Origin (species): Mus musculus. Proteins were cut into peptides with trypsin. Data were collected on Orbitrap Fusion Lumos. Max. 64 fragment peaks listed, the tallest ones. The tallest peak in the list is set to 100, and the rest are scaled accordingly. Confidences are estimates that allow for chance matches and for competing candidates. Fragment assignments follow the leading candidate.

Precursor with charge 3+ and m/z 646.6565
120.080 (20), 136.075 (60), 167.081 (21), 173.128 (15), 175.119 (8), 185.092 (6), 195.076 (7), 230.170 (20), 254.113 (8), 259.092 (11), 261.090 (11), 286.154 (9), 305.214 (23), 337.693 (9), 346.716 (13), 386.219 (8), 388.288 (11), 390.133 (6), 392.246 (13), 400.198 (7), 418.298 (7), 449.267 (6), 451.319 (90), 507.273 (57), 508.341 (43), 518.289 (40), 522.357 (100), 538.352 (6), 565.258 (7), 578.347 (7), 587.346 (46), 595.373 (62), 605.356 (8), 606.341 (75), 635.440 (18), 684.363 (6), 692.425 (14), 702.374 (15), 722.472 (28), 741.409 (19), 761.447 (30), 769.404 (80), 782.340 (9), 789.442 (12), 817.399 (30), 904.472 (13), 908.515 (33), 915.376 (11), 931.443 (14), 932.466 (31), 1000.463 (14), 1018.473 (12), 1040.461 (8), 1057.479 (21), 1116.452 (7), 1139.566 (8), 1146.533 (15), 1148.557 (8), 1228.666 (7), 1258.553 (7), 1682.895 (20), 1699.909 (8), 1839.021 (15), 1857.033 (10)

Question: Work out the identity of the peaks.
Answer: 451.319 y(1), 508.341 y(2), 595.373 y(3), 692.425 y(4), 346.716 y(4)++, 392.246 b(1), 507.273 b(2), 606.341 b(3), 769.404 b(4), 932.466 b(5), 761.447 y(5)-H3PO4, 908.515 y(6)-H3PO4, 1148.557 b(7)-H3PO4, 578.347 a(3), 741.409 a(4), 904.472 a(5), 167.081 int. PS-H2O, 185.092 int. PS, 120.080 immonium F, 136.075 immonium Y, 305.214 cleaved tag

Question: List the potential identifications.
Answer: (+304.21)-SDVYYFS(+79.97)PSGK(+304.21) (99%)

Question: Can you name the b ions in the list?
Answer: b1, b2, b3, b4 and b5.

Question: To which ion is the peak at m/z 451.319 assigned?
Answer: The ion observed at m/z 451.319 is y(1). It represents the last residue (K), charge 1+.

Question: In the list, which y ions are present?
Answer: y1, y2, y3 and y4.

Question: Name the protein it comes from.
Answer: Methyl-CpG-binding domain protein 2 (Mbd2, Q9Z2E1), residues 178 to 188 (other genes whose proteins hold it: 1).